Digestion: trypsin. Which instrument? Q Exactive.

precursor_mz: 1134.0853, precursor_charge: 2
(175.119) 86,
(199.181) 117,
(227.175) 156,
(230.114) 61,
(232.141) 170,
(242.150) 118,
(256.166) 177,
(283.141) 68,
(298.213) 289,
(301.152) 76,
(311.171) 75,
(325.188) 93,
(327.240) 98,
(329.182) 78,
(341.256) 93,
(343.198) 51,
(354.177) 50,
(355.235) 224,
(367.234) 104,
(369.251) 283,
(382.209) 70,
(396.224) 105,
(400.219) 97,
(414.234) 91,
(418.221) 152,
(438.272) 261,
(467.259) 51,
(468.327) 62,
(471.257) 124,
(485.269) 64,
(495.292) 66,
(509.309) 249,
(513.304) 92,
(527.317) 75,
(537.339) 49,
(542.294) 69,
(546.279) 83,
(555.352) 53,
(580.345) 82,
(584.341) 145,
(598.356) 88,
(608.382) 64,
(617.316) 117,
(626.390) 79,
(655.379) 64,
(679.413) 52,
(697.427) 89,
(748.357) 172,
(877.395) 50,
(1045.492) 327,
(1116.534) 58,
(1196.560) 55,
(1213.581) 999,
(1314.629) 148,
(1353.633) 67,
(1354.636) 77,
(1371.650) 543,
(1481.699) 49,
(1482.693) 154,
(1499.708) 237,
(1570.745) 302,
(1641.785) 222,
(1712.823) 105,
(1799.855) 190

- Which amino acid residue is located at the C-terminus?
  Arginine, R.

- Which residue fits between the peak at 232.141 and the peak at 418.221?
  The separation is 186.080, consistent with tryptophan (W) at residue mass 186.079.

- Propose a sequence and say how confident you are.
  IIAAVSAAAQGTPAPAEMAQWGR (high)

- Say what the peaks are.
  y11 1213.581, y13 1371.650, y9 1045.492, y15 1570.745, b3 298.213, b4 369.251, y14 1499.708, internal IAAV 355.235, y16 1641.785, y18 1799.855, internal IAA 256.166, y6 748.357, y2 232.141, b2 227.175, y14-NH3 1482.693, y3 418.221, y12 1314.629, internal AAV 242.150, y5 617.316, a2 199.181, y17 1712.823, a4 341.256, b8 697.427, y1 175.119, y4 546.279, b7 626.390, internal AAVS 329.182, y13-H2O iso1 1354.636, internal SAAA 301.152, y13-H2O 1353.633, b7-H2O 608.382, internal SAA 230.114, y10 1116.534, y11-NH3 1196.560, b6 555.352, b8-H2O 679.413, y7 877.395, y14-H2O 1481.699, b6-H2O 537.339